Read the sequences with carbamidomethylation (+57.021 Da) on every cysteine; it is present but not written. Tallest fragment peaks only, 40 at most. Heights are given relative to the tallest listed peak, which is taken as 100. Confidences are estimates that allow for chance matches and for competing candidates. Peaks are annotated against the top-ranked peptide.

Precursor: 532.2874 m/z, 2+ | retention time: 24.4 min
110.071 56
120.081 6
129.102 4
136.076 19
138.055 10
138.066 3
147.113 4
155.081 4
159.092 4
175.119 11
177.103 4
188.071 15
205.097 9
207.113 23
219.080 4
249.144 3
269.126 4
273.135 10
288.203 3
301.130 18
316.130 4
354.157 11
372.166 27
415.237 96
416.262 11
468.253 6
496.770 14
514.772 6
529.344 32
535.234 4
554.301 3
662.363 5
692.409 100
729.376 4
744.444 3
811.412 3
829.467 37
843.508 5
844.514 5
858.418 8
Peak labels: [(175.119, "y1 +R"), (288.203, "y2 +L"), (416.262, "y3 +Q"), (529.344, "y4 +L"), (692.409, "y5 +Y"), (829.467, "y6 +H"), (415.237, "y6++"), (496.770, "y7++ +Y"), (372.166, "b3 +AYH"), (535.234, "b4 +Y"), (354.157, "b3-H2O"), (207.113, "a2"), (273.135, "internal-YH-CO"), (301.130, "internal-YH"), (110.071, "imm. H"), (136.076, "imm. Y")]
Candidates:
* AYHYLQLR	0.99
PTMs: none
Theoretical neutral mass: 1062.5611 Da
Error: -0.8 ppm
Explained intensity: 79%
Protein: Cytochrome c oxidase assembly protein COX14 (Cox14, Q5XFV8)
Order not fixed by the main ion series: none

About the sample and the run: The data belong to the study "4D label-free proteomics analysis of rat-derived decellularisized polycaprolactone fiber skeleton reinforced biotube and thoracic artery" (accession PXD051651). Sampled organism(s): Rattus norvegicus. Sample details: material: decellularized polycaprolactone fiber reinforced biotube. The protease used was trypsin. Instrument and fragmentation method: Orbitrap Fusion, HCD.